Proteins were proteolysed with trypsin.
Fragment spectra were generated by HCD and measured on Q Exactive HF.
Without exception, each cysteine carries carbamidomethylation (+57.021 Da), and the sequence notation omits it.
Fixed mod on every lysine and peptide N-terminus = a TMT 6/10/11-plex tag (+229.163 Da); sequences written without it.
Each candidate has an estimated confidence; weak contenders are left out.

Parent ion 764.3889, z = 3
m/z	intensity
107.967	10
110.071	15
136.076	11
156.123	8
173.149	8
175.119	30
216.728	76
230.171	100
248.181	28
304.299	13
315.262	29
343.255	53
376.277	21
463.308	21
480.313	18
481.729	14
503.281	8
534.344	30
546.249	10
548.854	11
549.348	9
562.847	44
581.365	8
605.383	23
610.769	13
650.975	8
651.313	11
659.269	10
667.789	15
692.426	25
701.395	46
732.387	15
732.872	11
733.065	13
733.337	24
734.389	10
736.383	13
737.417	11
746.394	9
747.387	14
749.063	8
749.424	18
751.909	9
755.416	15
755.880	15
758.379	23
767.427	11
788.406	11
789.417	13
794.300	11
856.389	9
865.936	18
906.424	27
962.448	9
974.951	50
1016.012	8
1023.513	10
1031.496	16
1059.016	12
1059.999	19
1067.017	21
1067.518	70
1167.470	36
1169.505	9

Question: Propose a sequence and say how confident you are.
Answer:
#1 IHTGEKPFECNQCGR (0.99)

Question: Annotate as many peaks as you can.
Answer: 175.119 is y_1; 794.300 is y_6; 1167.470 is y_9; 906.424 is y_13^2; 974.951 is y_14^2; 343.255 is b_1; 480.313 is b_2; 581.365 is b_3; 767.427 is b_5; 562.847 is b_6^2; 749.424 is b_9^2; 1059.016 is b_14^2; 315.262 is a_1; 758.379 is prec-H2O^3; 110.071 is imm. H; 230.171 is whole tag

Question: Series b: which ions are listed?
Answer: b1, b2, b3, b5, b6, b9 and b14.

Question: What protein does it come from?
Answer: Zinc finger protein 260 (Znf260, Q62981), residues 152 to 166.

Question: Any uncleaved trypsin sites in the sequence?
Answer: No site was missed.

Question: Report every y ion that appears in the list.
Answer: y1, y6, y9, y13 and y14.